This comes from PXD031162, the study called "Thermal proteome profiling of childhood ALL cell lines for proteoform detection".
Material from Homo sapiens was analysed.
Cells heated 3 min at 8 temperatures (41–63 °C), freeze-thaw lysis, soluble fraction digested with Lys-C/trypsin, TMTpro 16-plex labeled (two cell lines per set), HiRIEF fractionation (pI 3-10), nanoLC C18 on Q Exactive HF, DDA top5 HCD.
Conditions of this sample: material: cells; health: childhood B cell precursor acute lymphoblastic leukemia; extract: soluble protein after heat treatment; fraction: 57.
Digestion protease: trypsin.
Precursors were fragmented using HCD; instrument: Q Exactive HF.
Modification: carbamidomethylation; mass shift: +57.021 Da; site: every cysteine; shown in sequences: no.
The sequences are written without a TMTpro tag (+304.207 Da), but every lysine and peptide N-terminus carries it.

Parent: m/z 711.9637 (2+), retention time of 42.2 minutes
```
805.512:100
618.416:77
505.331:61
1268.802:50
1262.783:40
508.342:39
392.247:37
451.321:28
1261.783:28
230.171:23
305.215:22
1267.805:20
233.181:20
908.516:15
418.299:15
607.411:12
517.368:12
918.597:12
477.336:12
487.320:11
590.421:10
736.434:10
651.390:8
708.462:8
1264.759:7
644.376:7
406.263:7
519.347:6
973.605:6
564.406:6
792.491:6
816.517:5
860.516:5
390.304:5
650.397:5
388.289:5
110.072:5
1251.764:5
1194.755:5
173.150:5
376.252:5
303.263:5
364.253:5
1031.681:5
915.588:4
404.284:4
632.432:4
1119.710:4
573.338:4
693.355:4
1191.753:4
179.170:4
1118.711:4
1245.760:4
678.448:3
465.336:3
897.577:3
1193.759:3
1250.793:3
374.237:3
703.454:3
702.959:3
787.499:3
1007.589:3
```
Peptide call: SIIPTVGK
Confidence in the match: firm, 99%
Next best: n/a
Modifications: only the fixed ones
Monoisotopic mass: 1421.9103 Da
Mass error: +1.8 ppm
Bond coverage: 7 of 7
Protein: Retinoblastoma-like protein 1 (RBL1, P28749)
Taxon: Homo sapiens
Residues whose order the peaks leave open: none
Labelled peaks: intact tag 305.215, a1 364.253, b1 392.247, y1 451.321, a2 477.336, b2-H2O 487.320, b2 505.331, y2 508.342, a3 590.421, y3 607.411, b3 618.416, precursor-H2O++ 702.959, precursor-NH3++ 703.454, y4 708.462, y5-H2O 787.499, y5 805.512, b5 816.517, b6-H2O 897.577, b6 915.588, y6 918.597, y7 1031.681